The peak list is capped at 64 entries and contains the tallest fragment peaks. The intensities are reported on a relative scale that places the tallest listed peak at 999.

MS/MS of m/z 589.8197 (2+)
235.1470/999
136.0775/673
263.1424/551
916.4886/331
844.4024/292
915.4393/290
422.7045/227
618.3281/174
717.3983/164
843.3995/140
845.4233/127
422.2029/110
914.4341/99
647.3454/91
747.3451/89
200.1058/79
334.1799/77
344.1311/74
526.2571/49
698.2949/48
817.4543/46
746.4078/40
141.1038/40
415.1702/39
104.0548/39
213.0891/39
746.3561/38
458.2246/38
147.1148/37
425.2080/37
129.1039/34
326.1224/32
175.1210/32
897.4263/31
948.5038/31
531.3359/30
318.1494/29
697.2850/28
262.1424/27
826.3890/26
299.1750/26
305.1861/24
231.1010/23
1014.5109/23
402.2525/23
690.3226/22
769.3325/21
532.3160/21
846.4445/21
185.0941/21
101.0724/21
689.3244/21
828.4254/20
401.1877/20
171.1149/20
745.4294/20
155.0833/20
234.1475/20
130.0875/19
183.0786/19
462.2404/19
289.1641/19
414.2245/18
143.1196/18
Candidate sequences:
#1 YVAQVSEINR, 99%
Modifications: none
Theoretical neutral mass: 1177.6091 Da
Precursor mass error: +13.3 ppm
Intensity explained: 56%
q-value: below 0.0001
Precursor neutral mass: 1177.625 Da
Order taken from the database: Y1-V2, S6-E7
Labelled peaks: 101.0724 -> Imm-Q | 136.0775 -> Imm-Y | 143.1196 -> internal-VA-CO | 171.1149 -> internal-VA | 175.1210 -> y1 | 200.1058 -> internal-AQ | 235.1470 -> a2 | 263.1424 -> b2 | 289.1641 -> y2 | 299.1750 -> internal-VAQ | 334.1799 -> b3 | 402.2525 -> y3 | 414.2245 -> y7-H2O^2 | 462.2404 -> b4 | 618.3281 -> y5 | 717.3983 -> y6 | 828.4254 -> y7-NH3 | 916.4886 -> y8

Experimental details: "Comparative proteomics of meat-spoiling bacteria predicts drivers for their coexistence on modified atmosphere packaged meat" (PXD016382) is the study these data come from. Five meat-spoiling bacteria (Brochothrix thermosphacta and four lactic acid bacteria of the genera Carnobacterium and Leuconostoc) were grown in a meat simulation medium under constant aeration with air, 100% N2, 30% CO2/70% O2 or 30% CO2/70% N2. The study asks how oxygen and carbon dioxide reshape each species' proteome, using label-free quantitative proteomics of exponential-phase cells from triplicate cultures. Sample details: material: bacterial cells; medium: meat simulation medium; time: exponential growth phase. Digestion enzyme: trypsin. The fragmentation method was HCD, and the measurements were made on Q Exactive HF-X.